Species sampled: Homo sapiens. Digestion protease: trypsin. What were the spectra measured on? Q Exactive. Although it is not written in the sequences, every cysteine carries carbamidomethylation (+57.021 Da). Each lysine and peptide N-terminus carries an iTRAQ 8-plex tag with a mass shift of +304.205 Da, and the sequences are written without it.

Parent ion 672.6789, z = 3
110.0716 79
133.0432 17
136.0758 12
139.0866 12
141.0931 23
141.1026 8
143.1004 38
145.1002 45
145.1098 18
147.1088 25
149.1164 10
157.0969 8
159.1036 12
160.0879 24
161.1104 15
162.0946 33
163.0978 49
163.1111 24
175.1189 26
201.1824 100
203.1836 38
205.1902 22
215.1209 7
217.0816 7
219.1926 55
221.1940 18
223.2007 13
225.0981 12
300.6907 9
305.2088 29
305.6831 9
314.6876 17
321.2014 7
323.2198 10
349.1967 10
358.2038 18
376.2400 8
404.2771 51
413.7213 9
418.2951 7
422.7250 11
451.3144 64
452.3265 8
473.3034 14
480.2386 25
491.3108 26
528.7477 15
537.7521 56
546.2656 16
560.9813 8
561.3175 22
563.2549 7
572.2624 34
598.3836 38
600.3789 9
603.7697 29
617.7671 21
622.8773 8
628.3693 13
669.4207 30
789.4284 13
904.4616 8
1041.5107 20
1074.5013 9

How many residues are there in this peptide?
12 residues long.

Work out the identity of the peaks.
451.3144: y1; 598.3836: y2; 669.4207: y3; 404.2771: b1; 491.3108: b2; 628.3693: b3; 314.6876: b3^2; 358.2038: b4^2; 422.7250: b5^2; 480.2386: b6^2; 1074.5013: b7; 537.7521: b7^2; 617.7671: b8^2; 473.3034: b2-18; 305.6831: b3-18^2; 349.1967: b4-18^2; 413.7213: b5-18^2; 528.7477: b7-18^2; 600.3789: a3; 110.0716: imm. H; 133.0432: imm. C(cam); 305.2088: whole tag

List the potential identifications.
VSHSEDDCLAFK
Match probability: 0.99
Not ruled out: n/a